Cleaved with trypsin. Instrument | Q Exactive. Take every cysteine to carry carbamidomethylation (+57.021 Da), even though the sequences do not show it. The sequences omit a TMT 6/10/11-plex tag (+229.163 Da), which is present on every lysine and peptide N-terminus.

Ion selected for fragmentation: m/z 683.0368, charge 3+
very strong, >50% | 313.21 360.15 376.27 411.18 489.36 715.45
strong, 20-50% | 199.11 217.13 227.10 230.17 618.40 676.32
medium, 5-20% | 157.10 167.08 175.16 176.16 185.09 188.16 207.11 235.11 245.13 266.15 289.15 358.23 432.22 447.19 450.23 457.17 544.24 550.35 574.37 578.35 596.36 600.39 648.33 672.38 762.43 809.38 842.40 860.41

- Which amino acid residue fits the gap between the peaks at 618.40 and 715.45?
  The peaks are 97.05 apart, matching proline (P) with residue mass 97.05.

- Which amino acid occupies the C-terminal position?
  Lysine (K).

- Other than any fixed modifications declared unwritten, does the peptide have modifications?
  Reportable modification: yes; phosphorylation on T1.

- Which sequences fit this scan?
  T(ph)PPAPSPFDLPELK
Conf.: very high
Competing matches: n/a

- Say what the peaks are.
  157.10: int(PS-CO)
167.08: int(PS-H2O)
185.09: int(PS)
199.11: int(PE-CO)
217.13: int(PF-CO)
227.10: int(PE)
230.17: whole tag
245.13: int(PF)
266.15: int(PPA)
358.23: y(4)++
360.15: int(PFD)
376.27: y(1)+
411.18: b(1)+
447.19: int(SPFD)
450.23: int(PPAPS)
489.36: y(2)+
544.24: int(PSPFD)
578.35: b(4)-H3PO4+
600.39: y(3)-H2O+
618.40: y(3)+
648.33: a(4)+
676.32: b(4)+
715.45: y(4)+
762.43: b(6)-H3PO4+
842.40: b(6)-H2O+
860.41: b(6)+

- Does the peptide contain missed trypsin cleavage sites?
  Count: 0.

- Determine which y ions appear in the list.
  y1, y2, y3 and y4.

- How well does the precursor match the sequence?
  From the calculated m/z, 683.0354, an error of +2.0 ppm follows.